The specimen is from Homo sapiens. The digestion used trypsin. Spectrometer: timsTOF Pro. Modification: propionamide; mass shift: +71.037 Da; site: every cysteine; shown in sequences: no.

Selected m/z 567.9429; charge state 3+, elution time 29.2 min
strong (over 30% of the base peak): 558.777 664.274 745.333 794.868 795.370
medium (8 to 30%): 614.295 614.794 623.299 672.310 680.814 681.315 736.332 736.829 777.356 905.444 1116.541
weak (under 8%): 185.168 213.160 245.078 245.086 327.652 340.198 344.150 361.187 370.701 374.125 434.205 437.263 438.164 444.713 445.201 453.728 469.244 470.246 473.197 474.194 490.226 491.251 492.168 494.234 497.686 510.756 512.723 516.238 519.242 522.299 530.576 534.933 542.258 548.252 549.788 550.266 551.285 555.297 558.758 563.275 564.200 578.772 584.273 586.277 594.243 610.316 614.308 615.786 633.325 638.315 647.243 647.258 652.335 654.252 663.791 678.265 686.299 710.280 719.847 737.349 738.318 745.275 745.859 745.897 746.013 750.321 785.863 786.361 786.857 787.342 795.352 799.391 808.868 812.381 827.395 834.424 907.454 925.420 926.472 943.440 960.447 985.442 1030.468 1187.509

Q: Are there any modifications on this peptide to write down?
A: No modification to report.

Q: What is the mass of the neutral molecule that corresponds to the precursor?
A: Evaluating 3 × (m/z − 1.00728) gives 1700.807 Da.

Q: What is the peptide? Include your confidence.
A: IVEDEPNKICEADR
Reliability: 0.99
Competing matches: nothing close

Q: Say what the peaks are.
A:
ion	m/z
y3	361.187
y4	490.226
y5	664.274
y6	777.356
y7	905.444
y9	1116.541
y9++	558.777
y10++	623.299
y11++	680.814
y12++	745.333
y13++	794.868
b2	213.160
b5	586.277
y4-NH3	473.197
y5-NH3	647.243
y7-NH3++	444.713
y9-NH3++	550.266
y10-H2O++	614.295
y12-H2O++	736.332
y13-H2O++	785.863
y13-NH3++	786.361
b8-H2O	907.454
internal ED	245.078
internal PNK	340.198
internal EPNK	469.244
y10-H2O++ isotope	614.794
y11++ isotope	681.315
y12-H2O++ isotope	736.829
y13-NH3++ isotope	786.857
y13++ isotope	795.370